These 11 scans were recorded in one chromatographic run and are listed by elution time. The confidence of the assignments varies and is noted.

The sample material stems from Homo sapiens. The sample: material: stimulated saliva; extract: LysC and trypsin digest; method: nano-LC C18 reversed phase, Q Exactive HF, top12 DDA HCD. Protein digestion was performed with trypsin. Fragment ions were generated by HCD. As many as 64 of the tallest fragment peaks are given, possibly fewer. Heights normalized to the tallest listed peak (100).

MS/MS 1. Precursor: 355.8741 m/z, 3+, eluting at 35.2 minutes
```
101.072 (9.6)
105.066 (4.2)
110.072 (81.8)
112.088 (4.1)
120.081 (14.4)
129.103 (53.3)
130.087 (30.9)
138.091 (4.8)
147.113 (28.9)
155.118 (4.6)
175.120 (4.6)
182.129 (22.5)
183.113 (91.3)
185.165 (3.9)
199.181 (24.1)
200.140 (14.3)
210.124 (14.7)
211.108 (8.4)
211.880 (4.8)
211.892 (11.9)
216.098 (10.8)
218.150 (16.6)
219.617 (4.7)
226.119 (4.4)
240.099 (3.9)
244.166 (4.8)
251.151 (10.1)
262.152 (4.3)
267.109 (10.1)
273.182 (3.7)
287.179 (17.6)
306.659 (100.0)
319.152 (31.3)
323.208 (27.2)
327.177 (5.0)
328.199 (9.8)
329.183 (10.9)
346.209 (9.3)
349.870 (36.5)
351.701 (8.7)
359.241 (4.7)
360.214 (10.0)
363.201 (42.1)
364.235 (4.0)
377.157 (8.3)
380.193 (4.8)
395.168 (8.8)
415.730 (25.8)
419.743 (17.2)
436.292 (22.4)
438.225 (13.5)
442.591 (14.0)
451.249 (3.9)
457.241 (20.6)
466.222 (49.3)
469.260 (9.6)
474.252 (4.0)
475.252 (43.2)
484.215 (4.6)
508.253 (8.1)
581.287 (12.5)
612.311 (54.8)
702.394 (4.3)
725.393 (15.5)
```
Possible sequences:
1) QVLLHQ[Deamidated]QAK, 0.98
Calculated mass: 1064.5978 Da; Intensity explained: 66%
Peaks accounted for:
y1+ +K: 147.113
y2+ +A: 218.150
y3+ +Q: 346.209
y4+ +Q[Deamidated]: 475.252
y5+ +H: 612.311
y5++: 306.659
y6+ +L: 725.393
y6++: 363.201
y7++ +L: 419.743
y1-H2O+: 129.103
y1-NH3+: 130.087
y3-H2O+: 328.199
y3-NH3+: 329.183
y4-H2O+: 457.241
b2-H2O+: 210.124
b2-NH3+: 211.108
b3-H2O+: 323.208
b4-H2O+: 436.292
b5-H2O++: 287.179
b6-H2O+: 702.394
b6-H2O++: 351.701
b7-H2O++: 415.730
b8-H2O++: 451.249
a1+: 101.072
a2+: 200.140
prec-H2O+++: 349.870
internal LH: 251.151
internal HQ[Deamidated]: 267.109
internal LLH: 364.235
internal LHQ[Deamidated]: 380.193
internal HQ[Deamidated]Q: 395.168
internal LHQ[Deamidated]Q: 508.253
imm(H): 110.072

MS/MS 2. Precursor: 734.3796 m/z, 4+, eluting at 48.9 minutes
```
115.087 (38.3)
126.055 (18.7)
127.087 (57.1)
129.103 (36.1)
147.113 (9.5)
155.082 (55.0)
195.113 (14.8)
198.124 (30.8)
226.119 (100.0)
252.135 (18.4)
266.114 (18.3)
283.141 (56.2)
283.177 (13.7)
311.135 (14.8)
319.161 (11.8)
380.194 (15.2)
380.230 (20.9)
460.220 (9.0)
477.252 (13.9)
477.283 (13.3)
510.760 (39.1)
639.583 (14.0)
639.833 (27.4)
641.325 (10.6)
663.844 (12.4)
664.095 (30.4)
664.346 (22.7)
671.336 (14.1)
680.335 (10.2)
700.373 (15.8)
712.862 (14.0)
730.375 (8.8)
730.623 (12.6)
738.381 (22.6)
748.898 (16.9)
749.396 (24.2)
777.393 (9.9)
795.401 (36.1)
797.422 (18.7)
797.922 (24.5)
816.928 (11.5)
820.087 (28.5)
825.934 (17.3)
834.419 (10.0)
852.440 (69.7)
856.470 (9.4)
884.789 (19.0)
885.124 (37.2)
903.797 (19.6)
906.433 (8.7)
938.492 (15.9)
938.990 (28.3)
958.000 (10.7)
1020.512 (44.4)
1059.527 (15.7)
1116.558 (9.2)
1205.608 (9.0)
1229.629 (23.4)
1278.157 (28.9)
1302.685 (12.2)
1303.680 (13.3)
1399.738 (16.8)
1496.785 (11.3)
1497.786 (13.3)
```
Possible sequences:
1) PQGPPPQGGN[Deamidated]KPQGPPPPGKPQGPPPQGDK, 0.55
2) PQGPPPQ[Deamidated]GGNKPQGPPPPGKPQGPPPQGDK, 0.40
Peaks accounted for (best match):
y1+ +K: 147.113
y3+ +GD: 319.161
y6+ +PPQ: 641.325
y7+ +P: 738.381
y8+ +G: 795.401
y10+ +PQ: 1020.512
y10++: 510.760
y13+ +PGK: 1302.685
y14+ +P: 1399.738
y14++: 700.373
y15+ +P: 1496.785
y15++: 748.898
y16++ +P: 797.422
y17++ +G: 825.934
y19++ +PQ: 938.492
y25++: 1229.629
y25+++: 820.087
y26++ +P: 1278.157
y26+++: 852.440
y27+++ +P: 884.789
y27++++: 663.844
y28+++ +G: 903.797
b2+ +PQ: 226.119
b3+ +G: 283.141
b4+ +P: 380.194
b5+ +P: 477.252
b11+: 1059.527
b14++ +PQG: 671.336
b20++: 958.000
y1-H2O+: 129.103
y8-H2O+: 777.393
y9-NH3+: 906.433
y17-H2O++: 816.928
b3-NH3+: 266.114
b5-NH3+: 460.220
a2+: 198.124
internal GP-CO: 127.087
internal GP: 155.082
internal PP: 195.113
internal GPP: 252.135
internal PGK: 283.177
internal PPGK: 380.230
internal PPPGK: 477.283
y27++++ M+1: 664.095
y27++++ M+2: 664.346
y15++ M+1: 749.396
y16++ M+1: 797.922
y27+++ M+1: 885.124
y19++ M+1: 938.990
y13+ M+1: 1303.680
y15+ M+1: 1497.786

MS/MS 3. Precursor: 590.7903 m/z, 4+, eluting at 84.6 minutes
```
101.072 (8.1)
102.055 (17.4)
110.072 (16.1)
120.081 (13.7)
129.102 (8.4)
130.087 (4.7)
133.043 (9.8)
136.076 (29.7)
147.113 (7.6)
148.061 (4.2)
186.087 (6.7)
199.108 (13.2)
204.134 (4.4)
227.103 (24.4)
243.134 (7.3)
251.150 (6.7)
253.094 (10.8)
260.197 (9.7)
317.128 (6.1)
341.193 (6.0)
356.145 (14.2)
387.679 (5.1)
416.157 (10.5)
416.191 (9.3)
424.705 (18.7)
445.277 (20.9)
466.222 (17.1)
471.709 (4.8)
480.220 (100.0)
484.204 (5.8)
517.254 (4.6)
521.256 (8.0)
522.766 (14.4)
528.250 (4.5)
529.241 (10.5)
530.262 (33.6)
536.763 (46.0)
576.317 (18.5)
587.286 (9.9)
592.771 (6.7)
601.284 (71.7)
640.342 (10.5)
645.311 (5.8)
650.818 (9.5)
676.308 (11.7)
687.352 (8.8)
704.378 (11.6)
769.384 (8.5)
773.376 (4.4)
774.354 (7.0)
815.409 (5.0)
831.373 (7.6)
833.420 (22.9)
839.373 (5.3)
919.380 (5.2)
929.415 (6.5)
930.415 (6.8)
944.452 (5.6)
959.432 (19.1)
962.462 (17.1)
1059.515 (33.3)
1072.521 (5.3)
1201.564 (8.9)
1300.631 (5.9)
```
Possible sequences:
1) HLEHQEGQLEVPEEQMGQLK picked at isotope +1, 0.90
Calculated mass: 2358.1274 Da; Intensity explained: 75%
Peaks accounted for:
y1+ +K: 147.113
y2+ +L: 260.197
y4+ +GQ: 445.277
y5+ +M: 576.317
y6+ +Q: 704.378
y7+ +E: 833.420
y8+ +E: 962.462
y9+ +P: 1059.515
y9++: 530.262
b2+ +HL: 251.150
b4+ +EH: 517.254
b5+ +Q: 645.311
b6+ +E: 774.354
b6++: 387.679
b7+ +G: 831.373
b7++: 416.191
b8+ +Q: 959.432
b8++: 480.220
b9+ +L: 1072.521
b9++: 536.763
b10+ +E: 1201.564
b10++: 601.284
b11+ +V: 1300.631
b11++: 650.818
y1-H2O+: 129.102
y1-NH3+: 130.087
y6-NH3+: 687.352
y7-H2O+: 815.409
y8-H2O+: 944.452
y9-H2O++: 521.256
b8-NH3++: 471.709
b9-NH3++: 528.250
b10-NH3++: 592.771
internal GQ: 186.087
internal PE-CO: 199.108
internal PE: 227.103
internal LE: 243.134
internal QMG: 317.128
internal PEE: 356.145
internal PEEQ: 484.204
imm(Q): 101.072
imm(E): 102.055
imm(H): 110.072

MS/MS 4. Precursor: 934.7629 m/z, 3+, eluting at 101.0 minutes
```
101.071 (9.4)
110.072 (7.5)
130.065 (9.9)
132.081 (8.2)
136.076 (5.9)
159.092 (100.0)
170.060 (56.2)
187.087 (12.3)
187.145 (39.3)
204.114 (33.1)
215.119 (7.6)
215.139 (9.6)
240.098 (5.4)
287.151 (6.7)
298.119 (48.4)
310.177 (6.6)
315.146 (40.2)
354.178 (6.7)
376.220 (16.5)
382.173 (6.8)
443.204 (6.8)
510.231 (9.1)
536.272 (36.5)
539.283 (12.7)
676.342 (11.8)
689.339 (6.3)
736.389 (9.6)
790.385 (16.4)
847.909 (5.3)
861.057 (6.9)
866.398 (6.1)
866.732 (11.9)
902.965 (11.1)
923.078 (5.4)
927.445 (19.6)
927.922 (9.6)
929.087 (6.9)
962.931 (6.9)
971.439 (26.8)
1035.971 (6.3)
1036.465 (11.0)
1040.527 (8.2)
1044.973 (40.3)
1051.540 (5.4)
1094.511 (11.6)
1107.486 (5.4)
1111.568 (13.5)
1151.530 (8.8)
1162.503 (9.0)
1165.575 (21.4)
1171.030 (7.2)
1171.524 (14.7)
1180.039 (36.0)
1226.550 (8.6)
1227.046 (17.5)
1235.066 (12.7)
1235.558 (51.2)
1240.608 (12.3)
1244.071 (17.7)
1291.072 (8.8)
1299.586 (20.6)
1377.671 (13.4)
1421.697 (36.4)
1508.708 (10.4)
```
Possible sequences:
1) WQQGNVFSC[Carbamidomethyl]SVMHEALHNHYTQK picked at isotope +1, 0.90
Calculated mass: 2800.2598 Da; Intensity explained: 61%
Peaks accounted for:
y3+ +TQK: 376.220
y4+ +Y: 539.283
y5+ +H: 676.342
y6+ +N: 790.385
y7+ +H: 927.445
y8+ +L: 1040.527
y9+ +A: 1111.568
y10+ +E: 1240.608
y11+ +H: 1377.671
y11++: 689.339
y12+ +M: 1508.708
y14++ +SV: 847.909
y15++ +C[Carbamidomethyl]: 927.922
y16++ +S: 971.439
y17++ +F: 1044.973
y18++ +V: 1094.511
y19++ +N: 1151.530
y20++ +G: 1180.039
y21++ +Q: 1244.071
b2+ +WQ: 315.146
b3+ +Q: 443.204
y16-NH3++: 962.931
y17-H2O++: 1035.971
y17-NH3++: 1036.465
y20-H2O++: 1171.030
y20-NH3++: 1171.524
y21-H2O++: 1235.066
y21-NH3++: 1235.558
y22-NH3++: 1299.586
b2-NH3+: 298.119
a2+: 287.151
imm(Q): 101.071
imm(H): 110.072
imm(Y): 136.076
imm(W): 159.092

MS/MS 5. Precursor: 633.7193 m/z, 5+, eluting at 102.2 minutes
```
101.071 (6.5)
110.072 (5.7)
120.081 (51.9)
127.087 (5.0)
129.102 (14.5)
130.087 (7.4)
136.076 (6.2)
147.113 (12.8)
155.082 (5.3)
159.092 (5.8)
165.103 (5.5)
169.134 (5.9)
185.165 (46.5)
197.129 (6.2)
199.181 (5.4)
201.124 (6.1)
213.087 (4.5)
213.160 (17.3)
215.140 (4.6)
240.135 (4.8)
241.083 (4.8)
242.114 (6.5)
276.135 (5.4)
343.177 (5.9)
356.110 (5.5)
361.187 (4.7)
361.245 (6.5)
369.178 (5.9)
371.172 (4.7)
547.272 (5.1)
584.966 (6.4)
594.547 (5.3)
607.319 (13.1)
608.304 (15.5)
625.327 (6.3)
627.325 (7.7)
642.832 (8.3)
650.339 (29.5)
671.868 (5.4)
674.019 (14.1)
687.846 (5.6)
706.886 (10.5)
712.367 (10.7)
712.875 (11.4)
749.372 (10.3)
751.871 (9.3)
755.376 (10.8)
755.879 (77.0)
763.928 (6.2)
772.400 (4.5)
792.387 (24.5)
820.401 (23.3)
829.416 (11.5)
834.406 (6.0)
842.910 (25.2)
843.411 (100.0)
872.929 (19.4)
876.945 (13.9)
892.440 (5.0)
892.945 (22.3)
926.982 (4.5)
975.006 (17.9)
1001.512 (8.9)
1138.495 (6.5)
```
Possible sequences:
1) QKPDGVFQEDAPVIHQEMIGGLRNNNEK picked at isotope +1, 0.90
Calculated mass: 3162.5516 Da; Intensity explained: 36%
Peaks accounted for:
y1+ +K: 147.113
y9+: 1001.512
y12++ +EMI: 687.846
y13++ +Q: 751.871
y14++ +H: 820.401
y14+++: 547.272
y15++ +I: 876.945
y15+++: 584.966
y17++ +PV: 975.006
y17+++: 650.339
y18+++ +A: 674.019
y19+++ +D: 712.367
y20+++ +E: 755.376
b6+: 625.327
b7+ +F: 772.400
y1-H2O+: 129.102
y1-NH3+: 130.087
b2-NH3+: 240.135
b6-H2O+: 607.319
b6-NH3+: 608.304
a1+: 101.071
internal PDGV: 369.178
imm(H): 110.072
imm(F): 120.081

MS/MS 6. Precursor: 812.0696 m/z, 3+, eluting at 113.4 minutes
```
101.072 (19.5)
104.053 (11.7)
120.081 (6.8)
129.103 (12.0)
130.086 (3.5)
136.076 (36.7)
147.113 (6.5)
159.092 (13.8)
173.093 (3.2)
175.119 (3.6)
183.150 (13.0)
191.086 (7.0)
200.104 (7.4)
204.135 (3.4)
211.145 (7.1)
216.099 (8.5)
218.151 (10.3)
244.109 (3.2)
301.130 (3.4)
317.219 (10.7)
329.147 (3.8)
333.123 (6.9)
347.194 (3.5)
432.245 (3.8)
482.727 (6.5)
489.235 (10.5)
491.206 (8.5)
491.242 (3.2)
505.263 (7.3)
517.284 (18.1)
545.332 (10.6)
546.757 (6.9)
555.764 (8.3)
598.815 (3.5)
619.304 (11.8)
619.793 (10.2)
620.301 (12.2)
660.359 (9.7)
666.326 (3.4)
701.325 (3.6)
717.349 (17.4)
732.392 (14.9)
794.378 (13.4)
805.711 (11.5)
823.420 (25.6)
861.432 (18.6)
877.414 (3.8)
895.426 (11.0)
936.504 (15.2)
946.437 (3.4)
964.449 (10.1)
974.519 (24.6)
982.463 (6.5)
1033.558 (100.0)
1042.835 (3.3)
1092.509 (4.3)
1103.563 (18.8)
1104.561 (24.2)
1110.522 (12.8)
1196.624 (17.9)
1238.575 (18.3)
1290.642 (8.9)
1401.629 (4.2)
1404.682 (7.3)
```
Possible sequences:
1) AQQ[Deamidated]IHSQTSQQYPLYDLDLGK, 0.90
2) AQ[Deamidated]QIHSQTSQQYPLYDLDLGK, 0.10
Calculated mass: 2433.1812 Da; Intensity explained: 67%
Peaks accounted for (best match):
y1+ +K: 147.113
y2+ +G: 204.135
y3+ +L: 317.219
y4+ +D: 432.245
y5+ +L: 545.332
y6+ +D: 660.359
y7+ +Y: 823.420
y8+ +L: 936.504
y9+ +P: 1033.558
y9++: 517.284
y10+ +Y: 1196.624
y10++: 598.815
b2+ +AQ: 200.104
b3+ +Q[Deamidated]: 329.147
b6+ +IHS: 666.326
b7+ +Q: 794.378
b8+ +T: 895.426
b9+ +S: 982.463
b10+ +Q: 1110.522
b10++: 555.764
b11+ +Q: 1238.575
b11++: 619.793
b12++ +Y: 701.325
y1-H2O+: 129.103
y1-NH3+: 130.086
b8-H2O+: 877.414
b9-H2O+: 964.449
b9-H2O++: 482.727
b10-H2O+: 1092.509
b10-H2O++: 546.757
internal PL-CO: 183.150
internal PL: 211.145
internal SQ: 216.099
internal PLYD: 489.235
internal PLYDLD: 717.349
imm(Q): 101.072
imm(Y): 136.076
b11++ M+1: 620.301

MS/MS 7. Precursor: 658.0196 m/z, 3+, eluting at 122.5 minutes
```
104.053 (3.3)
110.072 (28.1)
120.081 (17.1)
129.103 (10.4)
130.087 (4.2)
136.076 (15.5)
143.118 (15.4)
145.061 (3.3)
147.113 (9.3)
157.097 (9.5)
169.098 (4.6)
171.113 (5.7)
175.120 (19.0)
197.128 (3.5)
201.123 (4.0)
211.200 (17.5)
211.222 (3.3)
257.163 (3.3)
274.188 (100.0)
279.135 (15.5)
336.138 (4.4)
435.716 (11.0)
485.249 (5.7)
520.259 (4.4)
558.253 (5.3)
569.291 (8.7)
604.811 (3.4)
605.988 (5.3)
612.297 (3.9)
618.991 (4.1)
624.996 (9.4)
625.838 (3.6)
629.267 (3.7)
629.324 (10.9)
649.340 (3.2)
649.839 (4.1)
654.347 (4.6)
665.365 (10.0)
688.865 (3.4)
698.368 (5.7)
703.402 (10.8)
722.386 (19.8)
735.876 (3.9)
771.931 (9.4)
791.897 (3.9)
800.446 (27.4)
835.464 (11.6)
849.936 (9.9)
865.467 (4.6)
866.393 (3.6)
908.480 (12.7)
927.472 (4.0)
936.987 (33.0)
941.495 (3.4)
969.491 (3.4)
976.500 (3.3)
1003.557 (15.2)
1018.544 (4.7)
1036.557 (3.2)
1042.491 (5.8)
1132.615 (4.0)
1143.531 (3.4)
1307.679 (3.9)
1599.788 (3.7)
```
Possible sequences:
1) VGSEGHFRVPALGYLDVR, 0.99
Calculated mass: 1971.0326 Da; Intensity explained: 74%
Peaks accounted for:
y1+ +R: 175.120
y2+ +V: 274.188
y5+ +YLD: 665.365
y6+ +G: 722.386
y7+ +L: 835.464
y9+ +PA: 1003.557
y12++ +FRV: 703.402
y13++ +H: 771.931
y14++ +G: 800.446
y16++ +SE: 908.480
y16+++: 605.988
y17++ +G: 936.987
y17+++: 624.996
b2+ +VG: 157.097
b8++: 435.716
b9+ +V: 969.491
b9++: 485.249
b11++ +PA: 569.291
b12++ +L: 625.838
b13+ +G: 1307.679
b13++: 654.347
b14++ +Y: 735.876
b16++ +LD: 849.936
y2-NH3+: 257.163
a2+: 129.103
a9+: 941.495
internal LG-CO: 143.118
internal GS: 145.061
internal PA: 169.098
internal LG: 171.113
internal VP: 197.128
imm(H): 110.072
imm(F): 120.081
imm(Y): 136.076

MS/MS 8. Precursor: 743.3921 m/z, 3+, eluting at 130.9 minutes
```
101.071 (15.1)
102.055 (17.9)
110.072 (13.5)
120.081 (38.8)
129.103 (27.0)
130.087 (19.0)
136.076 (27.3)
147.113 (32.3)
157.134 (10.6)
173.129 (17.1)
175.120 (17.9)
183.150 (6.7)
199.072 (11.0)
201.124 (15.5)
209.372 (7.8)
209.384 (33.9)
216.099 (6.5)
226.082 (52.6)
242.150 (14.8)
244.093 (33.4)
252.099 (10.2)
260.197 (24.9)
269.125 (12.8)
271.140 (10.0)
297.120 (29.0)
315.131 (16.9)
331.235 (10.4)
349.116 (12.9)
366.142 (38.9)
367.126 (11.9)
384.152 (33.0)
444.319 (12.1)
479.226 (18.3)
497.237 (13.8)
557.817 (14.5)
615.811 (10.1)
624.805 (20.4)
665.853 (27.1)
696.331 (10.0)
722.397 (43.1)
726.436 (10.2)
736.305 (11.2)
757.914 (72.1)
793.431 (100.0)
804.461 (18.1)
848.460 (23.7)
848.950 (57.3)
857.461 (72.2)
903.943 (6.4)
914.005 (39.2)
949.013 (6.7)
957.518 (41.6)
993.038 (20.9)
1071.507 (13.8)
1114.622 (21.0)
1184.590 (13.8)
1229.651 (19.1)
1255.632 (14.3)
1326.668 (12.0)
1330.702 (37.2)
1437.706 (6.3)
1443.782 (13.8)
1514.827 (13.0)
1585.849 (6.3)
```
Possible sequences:
1) Q[Deamidated]NASLQAAITDAEQRGELALK, 0.98
Calculated mass: 2227.1444 Da; Intensity explained: 72%
Peaks accounted for:
y1+ +K: 147.113
y2+ +L: 260.197
y3+ +A: 331.235
y4+ +L: 444.319
y10+: 1114.622
y10++: 557.817
y11+ +D: 1229.651
y12+ +T: 1330.702
y12++: 665.853
y13+ +I: 1443.782
y13++: 722.397
y14+ +A: 1514.827
y14++: 757.914
y15+ +A: 1585.849
y15++: 793.431
y16++ +Q: 857.461
y17++ +L: 914.005
y18++ +S: 957.518
y19++ +A: 993.038
b2+ +Q[Deamidated]N: 244.093
b3+ +A: 315.131
y1-H2O+: 129.103
y1-NH3+: 130.087
y16-H2O++: 848.460
y16-NH3++: 848.950
y18-NH3++: 949.013
b2-H2O+: 226.082
b3-H2O+: 297.120
b4-H2O+: 384.152
b5-H2O+: 497.237
b7-H2O+: 696.331
a1+: 102.055
a2+: 216.099
internal SL-CO: 173.129
internal SL: 201.124
internal LQ: 242.150
internal QAA: 271.140
imm(Q): 101.071

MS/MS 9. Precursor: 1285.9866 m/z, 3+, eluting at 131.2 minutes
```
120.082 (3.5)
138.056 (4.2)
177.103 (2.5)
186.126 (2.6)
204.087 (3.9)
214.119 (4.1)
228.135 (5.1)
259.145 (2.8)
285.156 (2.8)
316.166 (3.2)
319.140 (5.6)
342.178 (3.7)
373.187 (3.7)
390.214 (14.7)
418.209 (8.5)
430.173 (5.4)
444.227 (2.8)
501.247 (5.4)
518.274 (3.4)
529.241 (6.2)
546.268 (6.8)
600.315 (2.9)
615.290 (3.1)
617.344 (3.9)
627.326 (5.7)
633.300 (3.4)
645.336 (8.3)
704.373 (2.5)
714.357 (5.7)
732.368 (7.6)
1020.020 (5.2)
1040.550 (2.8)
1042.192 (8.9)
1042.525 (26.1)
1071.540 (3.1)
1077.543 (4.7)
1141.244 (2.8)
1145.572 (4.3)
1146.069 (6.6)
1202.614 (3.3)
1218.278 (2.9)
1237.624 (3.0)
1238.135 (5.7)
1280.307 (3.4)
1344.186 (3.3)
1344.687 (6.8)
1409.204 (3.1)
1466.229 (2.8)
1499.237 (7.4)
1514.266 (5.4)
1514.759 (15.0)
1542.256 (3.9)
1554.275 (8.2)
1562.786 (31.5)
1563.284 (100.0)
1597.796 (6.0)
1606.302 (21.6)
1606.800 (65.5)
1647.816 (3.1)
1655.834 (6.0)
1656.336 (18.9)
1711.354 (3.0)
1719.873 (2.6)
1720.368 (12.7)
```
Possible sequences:
1) GFGGVQVSPPNENVAIHNPFRPWWERYQPVSYK, 0.90
Calculated mass: 3854.9070 Da; Intensity explained: 74%
Peaks accounted for:
y8+: 1040.550
y15++: 1020.020
y17++ +HN: 1145.572
y19++ +AI: 1237.624
y24++: 1514.266
y25++ +P: 1562.786
y26++ +S: 1606.302
y27++ +V: 1655.834
y28++ +Q: 1719.873
b4+: 319.140
b5+ +V: 418.209
b6+ +Q: 546.268
b7+ +V: 645.336
b8+ +S: 732.368
y25-NH3++: 1554.275
y26-NH3++: 1597.796
y28-NH3++: 1711.354
b6-NH3+: 529.241
b7-H2O+: 627.326
b8-H2O+: 714.357
a2+: 177.103
a5+: 390.214
a6+: 518.274
a7+: 617.344
a8+: 704.373
prec-NH3+++: 1280.307
internal GGV: 214.119
internal GVQ: 285.156
internal GGVQ: 342.178
imm(F): 120.082
y17++ M+1: 1146.069
y19++ M+1: 1238.135
y24++ M+1: 1514.759
y25++ M+1: 1563.284
y26++ M+1: 1606.800
y27++ M+1: 1656.336

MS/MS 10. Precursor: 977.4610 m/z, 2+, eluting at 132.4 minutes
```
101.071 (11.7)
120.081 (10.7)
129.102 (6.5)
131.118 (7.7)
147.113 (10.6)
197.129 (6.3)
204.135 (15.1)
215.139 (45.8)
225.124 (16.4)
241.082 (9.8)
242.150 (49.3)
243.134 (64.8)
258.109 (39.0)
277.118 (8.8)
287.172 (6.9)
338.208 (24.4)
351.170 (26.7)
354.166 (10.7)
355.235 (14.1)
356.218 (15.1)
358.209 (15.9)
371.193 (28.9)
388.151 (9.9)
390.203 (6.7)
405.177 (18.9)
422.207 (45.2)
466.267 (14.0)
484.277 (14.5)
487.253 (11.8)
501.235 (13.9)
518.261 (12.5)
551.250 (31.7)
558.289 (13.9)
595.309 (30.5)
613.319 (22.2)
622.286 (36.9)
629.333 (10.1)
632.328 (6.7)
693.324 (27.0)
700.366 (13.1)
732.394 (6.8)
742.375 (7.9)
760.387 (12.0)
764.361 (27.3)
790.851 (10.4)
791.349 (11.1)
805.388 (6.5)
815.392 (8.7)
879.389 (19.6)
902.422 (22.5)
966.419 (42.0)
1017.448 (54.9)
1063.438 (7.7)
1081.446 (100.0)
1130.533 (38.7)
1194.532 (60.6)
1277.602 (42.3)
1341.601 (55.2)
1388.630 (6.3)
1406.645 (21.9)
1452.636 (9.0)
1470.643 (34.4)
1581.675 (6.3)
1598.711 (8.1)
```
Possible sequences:
1) ELLQEFIDSDAAAEAM[Oxidation]GK, 0.99
Calculated mass: 1952.9037 Da; Intensity explained: 94%
Peaks accounted for:
y1+ +K: 147.113
y2+ +G: 204.135
y3+ +M[Oxidation]: 351.170
y4+ +A: 422.207
y5+ +E: 551.250
y6+ +A: 622.286
y7+ +A: 693.324
y8+ +A: 764.361
y9+ +D: 879.389
y10+ +S: 966.419
y11+ +D: 1081.446
y12+ +I: 1194.532
y13+ +F: 1341.601
y14+ +E: 1470.643
y15+ +Q: 1598.711
b2+ +EL: 243.134
b3+ +L: 356.218
b4+ +Q: 484.277
b5+ +E: 613.319
b6+ +F: 760.387
y1-H2O+: 129.102
y3-CH4SO+: 287.172
y4-CH4SO+: 358.209
y4-NH3+: 405.177
y5-CH4SO+: 487.253
y6-CH4SO+: 558.289
y8-CH4SO+: 700.366
y9-CH4SO+: 815.392
y10-CH4SO+: 902.422
y11-CH4SO+: 1017.448
y11-H2O+: 1063.438
y12-CH4SO+: 1130.533
y13-CH4SO+: 1277.602
y14-CH4SO+: 1406.645
y14-H2O+: 1452.636
y15-NH3+: 1581.675
y15-H2O++: 790.851
b2-H2O+: 225.124
b3-H2O+: 338.208
b4-H2O+: 466.267
b5-H2O+: 595.309
b6-H2O+: 742.375
a2+: 215.139
a6+: 732.394
internal LQ: 242.150
internal QE: 258.109
internal EF: 277.118
internal LLQ: 355.235
internal LQE: 371.193
internal EFI: 390.203
internal LQEF: 518.261
imm(Q): 101.071
imm(F): 120.081
y15-H2O++ M+1: 791.349

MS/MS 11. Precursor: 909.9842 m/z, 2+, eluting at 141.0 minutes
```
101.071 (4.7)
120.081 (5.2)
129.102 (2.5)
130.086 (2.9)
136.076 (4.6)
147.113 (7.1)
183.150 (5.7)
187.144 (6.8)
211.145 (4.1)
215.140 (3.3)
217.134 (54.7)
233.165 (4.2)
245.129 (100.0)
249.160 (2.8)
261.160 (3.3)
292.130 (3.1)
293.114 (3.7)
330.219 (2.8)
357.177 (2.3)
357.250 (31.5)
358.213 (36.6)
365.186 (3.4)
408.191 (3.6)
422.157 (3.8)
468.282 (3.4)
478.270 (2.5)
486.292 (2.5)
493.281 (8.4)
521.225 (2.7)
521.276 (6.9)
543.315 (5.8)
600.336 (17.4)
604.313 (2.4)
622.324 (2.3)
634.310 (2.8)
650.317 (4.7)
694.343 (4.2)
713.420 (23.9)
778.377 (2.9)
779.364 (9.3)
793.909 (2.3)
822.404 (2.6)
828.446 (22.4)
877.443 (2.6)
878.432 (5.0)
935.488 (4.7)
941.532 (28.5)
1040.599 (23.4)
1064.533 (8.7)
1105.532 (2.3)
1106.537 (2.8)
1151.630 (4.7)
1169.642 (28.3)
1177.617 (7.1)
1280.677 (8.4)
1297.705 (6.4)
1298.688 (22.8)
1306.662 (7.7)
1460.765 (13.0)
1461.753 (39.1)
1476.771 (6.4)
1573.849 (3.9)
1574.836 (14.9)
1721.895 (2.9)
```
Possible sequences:
1) PFIYQ[Deamidated]EVIDLGGEPIK, 0.99
Calculated mass: 1817.9451 Da; Intensity explained: 84%
Peaks accounted for:
y1+ +K: 147.113
y3+ +PI: 357.250
y4+ +E: 486.292
y5+ +G: 543.315
y6+ +G: 600.336
y7+ +L: 713.420
y8+ +D: 828.446
y9+ +I: 941.532
y10+ +V: 1040.599
y11+ +E: 1169.642
y12+ +Q[Deamidated]: 1298.688
y13+ +Y: 1461.753
y14+ +I: 1574.836
y15+ +F: 1721.895
b2+ +PF: 245.129
b3+ +I: 358.213
b4+ +Y: 521.276
b5+ +Q[Deamidated]: 650.317
b6+ +E: 779.364
b7+ +V: 878.432
b9+ +ID: 1106.537
y1-H2O+: 129.102
y1-NH3+: 130.086
y4-H2O+: 468.282
y11-H2O+: 1151.630
y12-H2O+: 1280.677
a2+: 217.134
a3+: 330.219
a4+: 493.281
a5+: 622.324
internal PI-CO: 183.150
internal PI: 211.145
internal FI-CO: 233.165
internal FI: 261.160
internal YQ[Deamidated]: 293.114
internal LGGE: 357.177
internal YQ[Deamidated]E: 422.157
internal YQ[Deamidated]EV: 521.225
imm(F): 120.081
imm(Y): 136.076